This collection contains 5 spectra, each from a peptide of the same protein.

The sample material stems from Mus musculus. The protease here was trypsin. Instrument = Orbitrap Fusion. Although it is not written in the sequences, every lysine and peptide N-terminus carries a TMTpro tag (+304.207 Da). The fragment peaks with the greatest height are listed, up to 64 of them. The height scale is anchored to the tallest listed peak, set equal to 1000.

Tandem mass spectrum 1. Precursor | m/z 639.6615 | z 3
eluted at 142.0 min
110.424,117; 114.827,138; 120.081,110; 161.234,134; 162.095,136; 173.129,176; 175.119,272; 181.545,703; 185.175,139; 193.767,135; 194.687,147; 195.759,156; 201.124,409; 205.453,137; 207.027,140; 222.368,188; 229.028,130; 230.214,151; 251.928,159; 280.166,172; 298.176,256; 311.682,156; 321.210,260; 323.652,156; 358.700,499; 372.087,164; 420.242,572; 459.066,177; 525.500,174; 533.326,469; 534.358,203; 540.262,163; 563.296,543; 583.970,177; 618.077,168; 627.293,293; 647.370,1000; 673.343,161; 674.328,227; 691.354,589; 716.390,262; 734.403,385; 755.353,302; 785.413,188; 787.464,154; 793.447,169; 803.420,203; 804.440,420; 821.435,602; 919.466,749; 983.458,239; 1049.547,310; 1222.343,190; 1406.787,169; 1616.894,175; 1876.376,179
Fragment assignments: y_1 = 175.119, y_4 = 540.262, y_5 = 627.293, y_6 = 755.353, y_8 = 983.458, b_1 = 420.242, b_2 = 533.326, b_3 = 647.370, b_4 = 734.403, b_5 = 821.435, b_7 = 1049.547, y_5-CH4SO = 563.296, y_6-CH4SO = 691.354, y_7-CH4SO = 804.440, y_8-CH4SO = 919.466, b_4-H2O = 716.390, b_5-H2O = 803.420, F immonium = 120.081
Possible identities: {"DLNSSIDLQSFM(ox)AR": "99%"}

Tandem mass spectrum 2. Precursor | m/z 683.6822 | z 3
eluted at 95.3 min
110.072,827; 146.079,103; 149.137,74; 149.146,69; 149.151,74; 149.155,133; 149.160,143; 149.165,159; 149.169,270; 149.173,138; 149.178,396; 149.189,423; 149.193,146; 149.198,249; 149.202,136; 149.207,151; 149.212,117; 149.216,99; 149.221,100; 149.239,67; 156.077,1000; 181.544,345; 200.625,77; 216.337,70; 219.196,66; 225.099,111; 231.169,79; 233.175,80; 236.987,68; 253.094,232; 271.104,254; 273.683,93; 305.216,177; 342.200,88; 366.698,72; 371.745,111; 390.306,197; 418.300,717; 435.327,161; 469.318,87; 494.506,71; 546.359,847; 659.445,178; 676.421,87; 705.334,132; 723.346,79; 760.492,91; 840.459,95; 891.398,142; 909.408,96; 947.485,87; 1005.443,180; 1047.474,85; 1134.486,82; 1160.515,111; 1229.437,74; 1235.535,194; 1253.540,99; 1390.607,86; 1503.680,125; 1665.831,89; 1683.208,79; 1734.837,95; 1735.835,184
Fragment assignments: y_1 = 156.077, y_2 = 271.104, y_10 = 1160.515, y_12 = 1390.607, y_13 = 1503.680, b_1 = 418.300, b_2 = 546.359, b_3 = 659.445, b_4 = 760.492, b_14++ = 947.485, y_2-H2O = 253.094, a_1 = 390.306, H immonium = 110.072, whole tag = 305.216
Possible identities: {"LQITENGEFRNTADH": "99%"}

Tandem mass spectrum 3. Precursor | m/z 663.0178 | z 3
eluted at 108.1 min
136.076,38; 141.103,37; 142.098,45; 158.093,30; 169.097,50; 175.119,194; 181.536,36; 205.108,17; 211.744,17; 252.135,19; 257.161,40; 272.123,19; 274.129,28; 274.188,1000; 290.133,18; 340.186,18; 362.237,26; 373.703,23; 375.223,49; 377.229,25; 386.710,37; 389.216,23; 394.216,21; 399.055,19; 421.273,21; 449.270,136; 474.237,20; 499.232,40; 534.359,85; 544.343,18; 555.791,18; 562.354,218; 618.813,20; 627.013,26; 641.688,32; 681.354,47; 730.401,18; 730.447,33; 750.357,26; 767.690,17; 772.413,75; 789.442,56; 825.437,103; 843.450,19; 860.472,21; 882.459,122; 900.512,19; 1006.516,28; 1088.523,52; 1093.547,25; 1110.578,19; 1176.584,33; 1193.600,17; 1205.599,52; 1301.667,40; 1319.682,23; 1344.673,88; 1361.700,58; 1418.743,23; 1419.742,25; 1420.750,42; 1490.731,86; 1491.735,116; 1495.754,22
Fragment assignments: y_1 = 175.119, y_2 = 274.188, y_3 = 389.216, y_6 = 789.442, y_7 = 860.472, y_9 = 1110.578, y_9++ = 555.791, b_1 = 362.237, b_2 = 449.270, b_3 = 562.354, b_5 = 730.447, y_1-NH3 = 158.093, y_2-NH3 = 257.161, y_6-NH3 = 772.413, y_6-NH3++ = 386.710, y_7-NH3 = 843.450, y_8-NH3 = 1006.516, y_9-NH3 = 1093.547, y_12-CH4SO = 1361.700, b_3-H2O = 544.343, b_7-CH4SO = 900.512, a_2 = 421.273, a_3 = 534.359, parent-CH4SO+++ = 641.688, internal PA-CO = 141.103, internal PA = 169.097, Y immonium = 136.076
Possible identities: {"GSIPAM(ox)SYAPFRDVR": "99%"}

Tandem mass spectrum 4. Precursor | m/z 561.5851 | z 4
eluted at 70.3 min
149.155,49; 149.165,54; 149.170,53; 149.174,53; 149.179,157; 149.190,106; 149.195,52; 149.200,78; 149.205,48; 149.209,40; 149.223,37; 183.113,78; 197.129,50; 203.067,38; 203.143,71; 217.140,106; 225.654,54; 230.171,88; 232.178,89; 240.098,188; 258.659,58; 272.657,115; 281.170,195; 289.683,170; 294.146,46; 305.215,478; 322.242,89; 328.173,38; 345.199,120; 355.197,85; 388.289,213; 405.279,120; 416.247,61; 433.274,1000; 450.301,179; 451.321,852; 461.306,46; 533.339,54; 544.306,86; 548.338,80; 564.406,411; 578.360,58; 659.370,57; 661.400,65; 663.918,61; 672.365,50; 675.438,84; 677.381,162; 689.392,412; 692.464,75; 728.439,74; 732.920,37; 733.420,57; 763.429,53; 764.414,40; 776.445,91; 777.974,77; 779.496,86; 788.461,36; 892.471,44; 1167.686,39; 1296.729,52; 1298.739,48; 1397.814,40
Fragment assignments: y_1 = 451.321, y_2 = 564.406, y_3 = 692.464, y_4 = 779.496, y_6++ = 663.918, y_7++ = 728.439, y_8++ = 777.974, b_1 = 433.274, b_3 = 689.392, b_4 = 788.461, b_7++ = 732.920, y_3-NH3 = 675.438, b_2-NH3 = 544.306, b_3-NH3 = 672.365, a_1 = 405.279, a_2 = 533.339, a_3 = 661.400, internal DS = 203.067, internal KD = 548.338, internal EKD-H2O = 659.370, internal EKD = 677.381, internal KDSQ = 763.429, internal EKDS = 764.414, internal VEKD = 776.445, whole tag = 305.215, b_7++ 13C = 733.420
Possible identities: {"QQQVEKDSQIK": "99%"}

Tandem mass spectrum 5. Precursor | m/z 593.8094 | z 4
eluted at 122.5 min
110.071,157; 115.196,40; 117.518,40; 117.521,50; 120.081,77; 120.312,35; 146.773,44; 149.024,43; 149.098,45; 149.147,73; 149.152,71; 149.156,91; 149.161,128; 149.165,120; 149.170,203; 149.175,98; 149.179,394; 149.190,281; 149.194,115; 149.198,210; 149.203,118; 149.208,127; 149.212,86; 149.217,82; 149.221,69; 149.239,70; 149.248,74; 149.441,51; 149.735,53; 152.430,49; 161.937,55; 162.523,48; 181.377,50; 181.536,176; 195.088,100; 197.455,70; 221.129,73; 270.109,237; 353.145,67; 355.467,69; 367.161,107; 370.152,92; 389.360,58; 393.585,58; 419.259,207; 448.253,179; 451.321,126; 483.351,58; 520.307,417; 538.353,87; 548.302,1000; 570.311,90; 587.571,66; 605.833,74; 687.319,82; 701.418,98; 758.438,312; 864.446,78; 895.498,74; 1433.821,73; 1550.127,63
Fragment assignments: y_1 = 451.321, y_2 = 538.353, y_3 = 701.418, y_4 = 758.438, y_5 = 895.498, y_5++ = 448.253, y_7++ = 570.311, y_8++ = 605.833, y_13++ = 864.446, b_2 = 419.259, b_3 = 548.302, a_3 = 520.307, internal PGD = 270.109, internal PPGD = 367.161, H immonium = 110.071, F immonium = 120.081
Possible identities: {"GGEPPGDTFAPFHGYSK": "99%"}

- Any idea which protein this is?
  Ras/Rap GTPase-activating protein SynGAP (Syngap1, F6SEU4).

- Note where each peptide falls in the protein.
  GSIPAMSYAPFRDVR (11-25), DLNSSIDLQSFMAR (762-775), GGEPPGDTFAPFHGYSK (968-984), QQQVEKDSQIK (1247-1257), LQITENGEFRNTADH (1326-1340).

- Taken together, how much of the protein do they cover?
  72/1340 residues (5%).